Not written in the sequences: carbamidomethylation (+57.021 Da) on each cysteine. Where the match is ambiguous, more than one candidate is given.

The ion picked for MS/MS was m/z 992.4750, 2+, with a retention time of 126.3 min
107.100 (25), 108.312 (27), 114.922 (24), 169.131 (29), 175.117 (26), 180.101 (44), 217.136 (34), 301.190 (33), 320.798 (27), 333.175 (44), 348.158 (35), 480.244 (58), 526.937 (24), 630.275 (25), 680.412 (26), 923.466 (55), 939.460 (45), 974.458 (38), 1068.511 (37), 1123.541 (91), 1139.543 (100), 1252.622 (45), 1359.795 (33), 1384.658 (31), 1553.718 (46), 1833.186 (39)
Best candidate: LMSVDDAIAEGAM[Oxidation]ALFGEK
Probability correct: 90%
Calculated monoisotopic mass: 1982.9329 Da
Mass error: +1.3 ppm
Bonds covered: 7 of 18
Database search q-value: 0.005
Order not fixed by the main ion series: L1-V4, D5-A7, G11-L15, G17-K19
Peak annotations:
y3 333.175
y4 480.244
y9 939.460
y10 1068.511
y11 1139.543
y12 1252.622
y15 1553.718
a2 217.136

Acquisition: The peptides result from digestion with trypsin. Data were collected with HCD fragmentation on Orbitrap Exploris 480.